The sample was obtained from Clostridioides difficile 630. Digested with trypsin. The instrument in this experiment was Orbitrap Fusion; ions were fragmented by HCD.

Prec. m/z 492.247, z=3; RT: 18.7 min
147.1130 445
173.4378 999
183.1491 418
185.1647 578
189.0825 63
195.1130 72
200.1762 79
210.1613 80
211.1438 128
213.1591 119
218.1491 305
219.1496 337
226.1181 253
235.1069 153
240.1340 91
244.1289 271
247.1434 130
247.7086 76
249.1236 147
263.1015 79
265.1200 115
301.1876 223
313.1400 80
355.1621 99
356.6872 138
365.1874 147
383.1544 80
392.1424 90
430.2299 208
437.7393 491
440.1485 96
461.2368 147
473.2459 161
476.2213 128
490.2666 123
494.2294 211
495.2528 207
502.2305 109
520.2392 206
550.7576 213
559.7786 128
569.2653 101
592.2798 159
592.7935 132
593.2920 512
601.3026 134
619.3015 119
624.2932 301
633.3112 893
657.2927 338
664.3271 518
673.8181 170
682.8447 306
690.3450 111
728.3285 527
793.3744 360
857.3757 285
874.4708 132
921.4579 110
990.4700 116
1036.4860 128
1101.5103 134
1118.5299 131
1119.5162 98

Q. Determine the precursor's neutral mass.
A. Taking the proton mass 1.00728 off the m/z and then multiplying by 3 gives 1473.719 Da.

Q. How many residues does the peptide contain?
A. Peptide length = 12 residues.

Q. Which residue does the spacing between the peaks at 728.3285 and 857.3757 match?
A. A difference of 129.0472 is observed; it matches glutamate (E), residue mass 129.0426.

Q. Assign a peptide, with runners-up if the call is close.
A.
  KVFDKEAYEM[Oxidation]AK | high, 99%

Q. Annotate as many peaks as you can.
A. 147.1130: y1, 200.1762: a2, 210.1613: b2-H2O, 211.1438: b2-NH3, 218.1491: y2, 301.1876: y3-CH4SO, 365.1874: y3, 430.2299: y4-CH4SO, 440.1485: int(YEM[Oxidation]), 473.2459: b4-NH3, 476.2213: y4-H2O, 490.2666: b4, 494.2294: y4, 520.2392: int(FDKE), 550.7576: y9++, 593.2920: y5-CH4SO, 624.2932: y10++, 657.2927: y5, 664.3271: y6-CH4SO, 673.8181: y11++, 728.3285: y6, 793.3744: y7-CH4SO, 857.3757: y7

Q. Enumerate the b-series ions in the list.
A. b4.